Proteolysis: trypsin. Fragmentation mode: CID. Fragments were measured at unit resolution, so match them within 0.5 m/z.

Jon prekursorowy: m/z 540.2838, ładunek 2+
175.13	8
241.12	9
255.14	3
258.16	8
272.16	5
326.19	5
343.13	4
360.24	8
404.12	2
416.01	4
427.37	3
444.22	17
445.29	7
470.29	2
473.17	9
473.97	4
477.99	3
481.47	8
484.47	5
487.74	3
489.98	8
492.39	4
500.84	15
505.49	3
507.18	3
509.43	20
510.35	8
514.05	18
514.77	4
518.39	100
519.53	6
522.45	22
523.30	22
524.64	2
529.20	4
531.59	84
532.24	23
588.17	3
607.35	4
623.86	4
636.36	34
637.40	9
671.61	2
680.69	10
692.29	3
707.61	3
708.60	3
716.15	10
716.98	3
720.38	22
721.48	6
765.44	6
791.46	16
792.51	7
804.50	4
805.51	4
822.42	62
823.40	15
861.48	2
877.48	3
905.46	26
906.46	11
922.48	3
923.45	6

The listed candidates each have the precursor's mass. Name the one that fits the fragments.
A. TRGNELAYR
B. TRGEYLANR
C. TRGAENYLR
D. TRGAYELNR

It is B, TRGEYLANR.

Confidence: 99%
What each peak is:
175.13	y1
360.24	y3
473.17	y4
636.36	y5
765.44	y6
822.42	y7
489.98	y8(2+)
258.16	b2
444.22	b4
607.35	b5
720.38	b6
791.46	b7
905.46	b8
272.16	y2-17
343.13	y3-17
804.50	y7-18
241.12	b2-17
877.48	a8
531.59	precursor-18(2+)
532.24	precursor-17(2+)
445.29	b4+i
637.40	y5+i
721.48	b6+i
792.51	b7+i
823.40	y7+i
906.46	b8+i